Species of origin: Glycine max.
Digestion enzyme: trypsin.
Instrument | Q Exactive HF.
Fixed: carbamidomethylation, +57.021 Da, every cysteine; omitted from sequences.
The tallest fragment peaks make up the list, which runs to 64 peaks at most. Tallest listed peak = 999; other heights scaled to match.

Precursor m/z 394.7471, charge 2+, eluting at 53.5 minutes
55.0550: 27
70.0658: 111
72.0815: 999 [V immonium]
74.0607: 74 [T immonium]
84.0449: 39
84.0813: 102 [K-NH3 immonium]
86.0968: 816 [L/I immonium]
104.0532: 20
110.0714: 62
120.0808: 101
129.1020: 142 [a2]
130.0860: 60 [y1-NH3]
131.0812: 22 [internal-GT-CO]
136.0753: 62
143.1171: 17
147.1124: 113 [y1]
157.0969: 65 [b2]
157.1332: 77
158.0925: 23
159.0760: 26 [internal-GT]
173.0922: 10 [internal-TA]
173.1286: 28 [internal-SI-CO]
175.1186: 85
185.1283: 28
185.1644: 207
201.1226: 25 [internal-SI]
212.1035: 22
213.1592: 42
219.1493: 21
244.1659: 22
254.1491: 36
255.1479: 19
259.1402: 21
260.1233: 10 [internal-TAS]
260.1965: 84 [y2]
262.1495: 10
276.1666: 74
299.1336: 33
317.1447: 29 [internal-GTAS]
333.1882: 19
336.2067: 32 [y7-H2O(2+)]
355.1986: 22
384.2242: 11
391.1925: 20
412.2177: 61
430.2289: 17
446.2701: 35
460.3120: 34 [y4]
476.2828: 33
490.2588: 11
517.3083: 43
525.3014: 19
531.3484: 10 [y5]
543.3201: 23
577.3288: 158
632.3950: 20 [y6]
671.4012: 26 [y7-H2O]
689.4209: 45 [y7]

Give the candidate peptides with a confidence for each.
VGTASIIK (99%)